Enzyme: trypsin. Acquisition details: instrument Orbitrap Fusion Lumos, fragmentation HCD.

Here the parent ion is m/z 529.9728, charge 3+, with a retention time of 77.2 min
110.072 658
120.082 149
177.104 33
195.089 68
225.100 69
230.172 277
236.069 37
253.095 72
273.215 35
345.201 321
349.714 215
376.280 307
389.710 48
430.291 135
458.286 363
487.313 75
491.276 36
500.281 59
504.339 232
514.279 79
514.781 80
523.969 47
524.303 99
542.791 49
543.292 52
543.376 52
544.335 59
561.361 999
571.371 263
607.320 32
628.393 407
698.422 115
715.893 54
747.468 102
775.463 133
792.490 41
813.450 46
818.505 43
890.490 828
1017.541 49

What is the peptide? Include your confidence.
[TMT6plex]-DIIGFDHGQK[TMT6plex]
Conf.: 99%
Alternative assignments: nothing close

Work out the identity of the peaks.
110.072,H immonium
120.082,F immonium
195.089,int. HG
225.100,int. DH-CO
230.172,cleaved tag
253.095,int. DH
345.201,b1
349.714,y4++
376.280,y1
430.291,a2
458.286,b2
487.313,y2-NH3
504.339,y2
514.279,b7++
514.781,b7++ isotope
523.969,p-H2O+++
542.791,b8++
543.292,b8++ isotope
543.376,a3
544.335,y3-NH3
561.361,y3
571.371,b3
628.393,b4
698.422,y4
747.468,a5
775.463,b5
813.450,y5
890.490,b6
1017.541,y7

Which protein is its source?
Histidinol-phosphatase (Dhaf_4086, B8FT79), residues 238 to 247.

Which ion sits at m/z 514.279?
Ion: b7++. m/z: 514.279. Corresponds to the first 7 residues (DIIGFDH), charge 2+.

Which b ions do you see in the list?
b1, b2, b3, b4, b5, b6, b7 and b8.

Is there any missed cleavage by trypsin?
None.